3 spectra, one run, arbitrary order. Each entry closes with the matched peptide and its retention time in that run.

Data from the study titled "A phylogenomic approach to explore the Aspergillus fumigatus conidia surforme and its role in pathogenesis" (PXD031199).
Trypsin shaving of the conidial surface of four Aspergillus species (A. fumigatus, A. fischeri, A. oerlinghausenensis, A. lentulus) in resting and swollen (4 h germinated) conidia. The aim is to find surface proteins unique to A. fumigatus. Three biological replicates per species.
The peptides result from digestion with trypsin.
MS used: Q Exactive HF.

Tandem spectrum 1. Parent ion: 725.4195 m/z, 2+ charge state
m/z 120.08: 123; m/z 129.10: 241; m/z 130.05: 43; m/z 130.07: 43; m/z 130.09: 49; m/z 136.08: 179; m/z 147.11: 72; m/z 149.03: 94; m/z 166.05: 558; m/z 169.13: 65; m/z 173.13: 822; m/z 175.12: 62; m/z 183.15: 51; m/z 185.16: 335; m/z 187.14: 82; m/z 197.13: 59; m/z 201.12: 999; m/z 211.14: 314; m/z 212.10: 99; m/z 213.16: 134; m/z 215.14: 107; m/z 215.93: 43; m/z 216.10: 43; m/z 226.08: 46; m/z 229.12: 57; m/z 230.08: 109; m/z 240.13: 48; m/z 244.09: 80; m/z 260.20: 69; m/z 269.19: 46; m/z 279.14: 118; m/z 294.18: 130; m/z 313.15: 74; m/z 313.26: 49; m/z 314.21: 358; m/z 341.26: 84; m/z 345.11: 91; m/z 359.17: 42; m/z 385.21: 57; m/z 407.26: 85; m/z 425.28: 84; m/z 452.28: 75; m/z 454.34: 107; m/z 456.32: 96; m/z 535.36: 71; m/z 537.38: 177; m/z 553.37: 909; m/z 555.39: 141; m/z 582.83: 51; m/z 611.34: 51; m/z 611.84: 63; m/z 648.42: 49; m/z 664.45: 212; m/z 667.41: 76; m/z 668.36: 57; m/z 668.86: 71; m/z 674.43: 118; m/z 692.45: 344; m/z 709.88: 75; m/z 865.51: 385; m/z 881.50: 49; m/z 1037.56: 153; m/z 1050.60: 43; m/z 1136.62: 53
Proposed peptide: TVLVGDPTNPPVLK (99%)
Fragment matches:
ion	m/z
y1-H2O	129.10
y1-NH3	130.09
y1	147.11
internal PV-CO	169.13
a2	173.13
internal VL-CO	185.16
internal PV	197.13
b2	201.12
internal NP	212.10
internal VL	213.16
internal TN	216.10
y2	260.20
internal PPV	294.18
internal PTN	313.15
b3	314.21
y3-H2O	341.26
internal LVGD	385.21
internal PPVL	407.26
y4	456.32
y5	553.37
y6	667.41
y8	865.51
y10	1037.56
Eluted at 47.9 min

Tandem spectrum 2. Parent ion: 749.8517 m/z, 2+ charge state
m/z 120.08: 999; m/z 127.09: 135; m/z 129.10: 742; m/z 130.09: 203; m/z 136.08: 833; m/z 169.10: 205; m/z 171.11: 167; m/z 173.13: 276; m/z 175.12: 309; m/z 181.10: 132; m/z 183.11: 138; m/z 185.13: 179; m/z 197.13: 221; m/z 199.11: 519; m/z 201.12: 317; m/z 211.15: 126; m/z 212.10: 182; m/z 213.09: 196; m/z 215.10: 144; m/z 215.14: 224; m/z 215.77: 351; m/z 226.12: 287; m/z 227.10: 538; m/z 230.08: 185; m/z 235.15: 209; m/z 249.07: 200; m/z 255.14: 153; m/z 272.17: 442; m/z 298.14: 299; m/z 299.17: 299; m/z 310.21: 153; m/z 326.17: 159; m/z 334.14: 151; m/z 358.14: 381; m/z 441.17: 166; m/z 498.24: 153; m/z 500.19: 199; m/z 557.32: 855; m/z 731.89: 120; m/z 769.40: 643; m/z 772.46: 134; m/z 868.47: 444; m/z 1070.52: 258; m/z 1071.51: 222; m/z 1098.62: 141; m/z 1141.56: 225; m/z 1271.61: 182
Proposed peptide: MPEASDVPDWVPR (99%)
Fragment matches:
ion	m/z
y1	175.12
y2-NH3	255.14
y2	272.17
internal PEA	298.14
b3	358.14
internal VPDW	498.24
y4	557.32
y6	769.40
y7	868.47
y9	1070.52
y10	1141.56
Eluted at 55.0 min

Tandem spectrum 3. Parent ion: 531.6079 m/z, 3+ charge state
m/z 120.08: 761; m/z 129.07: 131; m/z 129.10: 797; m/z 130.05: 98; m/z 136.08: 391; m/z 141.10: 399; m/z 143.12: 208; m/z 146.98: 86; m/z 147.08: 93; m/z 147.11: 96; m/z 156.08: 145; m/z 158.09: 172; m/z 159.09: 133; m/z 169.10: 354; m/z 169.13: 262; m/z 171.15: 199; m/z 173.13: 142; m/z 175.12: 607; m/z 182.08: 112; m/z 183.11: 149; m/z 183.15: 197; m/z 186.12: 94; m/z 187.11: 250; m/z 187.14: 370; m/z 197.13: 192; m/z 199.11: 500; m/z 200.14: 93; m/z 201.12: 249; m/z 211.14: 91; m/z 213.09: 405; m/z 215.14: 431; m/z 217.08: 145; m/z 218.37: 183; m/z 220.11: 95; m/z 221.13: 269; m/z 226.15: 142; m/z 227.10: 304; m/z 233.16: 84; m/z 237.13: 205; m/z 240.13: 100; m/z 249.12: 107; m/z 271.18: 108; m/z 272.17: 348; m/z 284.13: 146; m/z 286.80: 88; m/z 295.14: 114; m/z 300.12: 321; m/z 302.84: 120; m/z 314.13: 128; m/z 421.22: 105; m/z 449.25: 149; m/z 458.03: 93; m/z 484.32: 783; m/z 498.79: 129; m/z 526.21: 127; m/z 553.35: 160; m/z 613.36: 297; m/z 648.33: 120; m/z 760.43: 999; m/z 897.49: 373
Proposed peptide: APESPDVHFEPVIR (99%)
Fragment matches:
ion	m/z
imm(F)	120.08
a2	141.10
y1-NH3	158.09
b2	169.10
y1	175.12
y2-NH3	271.18
internal SPD	300.12
internal PES	314.13
y7(2+)	449.25
y4	484.32
y8(2+)	498.79
internal PESPD	526.21
y5	613.36
y6	760.43
y7	897.49
Eluted at 46.9 min